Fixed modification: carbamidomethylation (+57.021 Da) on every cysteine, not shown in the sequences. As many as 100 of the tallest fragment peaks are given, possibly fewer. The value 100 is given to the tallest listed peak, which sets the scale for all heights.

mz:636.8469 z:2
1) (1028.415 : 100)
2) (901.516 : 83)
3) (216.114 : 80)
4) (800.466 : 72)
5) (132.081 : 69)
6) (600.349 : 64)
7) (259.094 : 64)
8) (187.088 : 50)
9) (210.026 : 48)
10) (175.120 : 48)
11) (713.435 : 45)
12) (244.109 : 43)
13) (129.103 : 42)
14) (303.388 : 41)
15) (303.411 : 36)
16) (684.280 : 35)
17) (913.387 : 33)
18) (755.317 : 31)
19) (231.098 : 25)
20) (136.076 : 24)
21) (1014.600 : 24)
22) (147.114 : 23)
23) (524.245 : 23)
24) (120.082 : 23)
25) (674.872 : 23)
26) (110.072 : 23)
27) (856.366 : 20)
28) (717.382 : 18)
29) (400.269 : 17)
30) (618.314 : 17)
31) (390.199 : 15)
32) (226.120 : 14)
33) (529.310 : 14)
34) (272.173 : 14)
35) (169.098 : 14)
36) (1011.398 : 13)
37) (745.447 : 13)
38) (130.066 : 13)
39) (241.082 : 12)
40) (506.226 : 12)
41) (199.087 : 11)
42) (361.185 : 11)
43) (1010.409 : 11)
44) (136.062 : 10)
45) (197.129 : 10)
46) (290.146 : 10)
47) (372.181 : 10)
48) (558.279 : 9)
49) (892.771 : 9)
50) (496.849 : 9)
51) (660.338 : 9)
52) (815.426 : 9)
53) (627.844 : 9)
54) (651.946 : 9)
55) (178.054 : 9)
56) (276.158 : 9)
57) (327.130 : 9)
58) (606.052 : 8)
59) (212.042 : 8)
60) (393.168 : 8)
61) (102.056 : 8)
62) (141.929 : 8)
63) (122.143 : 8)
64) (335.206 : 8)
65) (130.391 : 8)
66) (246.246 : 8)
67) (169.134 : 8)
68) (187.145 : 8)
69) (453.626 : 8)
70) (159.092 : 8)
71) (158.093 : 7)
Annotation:
m/z 175.120: y1 +R
m/z 272.173: y2 +P
m/z 400.269: y3 +K
m/z 529.310: y4 +E
m/z 600.349: y5 +A
m/z 713.435: y6 +L
m/z 800.466: y7 +S
m/z 901.516: y8 +T
m/z 1014.600: y9 +L
m/z 259.094: b2 +EE
m/z 372.181: b3 +L
m/z 158.093: y1-NH3
m/z 241.082: b2-H2O
m/z 102.056: a1
m/z 231.098: a2
m/z 627.844: parent-H2O++
Match: EELTSLAEKPR - 99%
Modifications: none; Chemical formula: C54H93N15O20; Calculated monoisotopic mass: 1271.6721 Da; Error: +5.6 ppm; Intensity explained: 31%; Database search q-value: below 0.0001; Precursor neutral mass: 1271.679 Da; Stretches of unproven order: none

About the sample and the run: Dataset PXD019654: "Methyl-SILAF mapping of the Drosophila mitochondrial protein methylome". The biological material was derived from Drosophila melanogaster. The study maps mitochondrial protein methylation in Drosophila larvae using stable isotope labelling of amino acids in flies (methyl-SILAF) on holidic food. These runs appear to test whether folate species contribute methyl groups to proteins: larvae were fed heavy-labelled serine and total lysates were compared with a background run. The proteins underwent trypsin digestion. The method of fragmentation was HCD.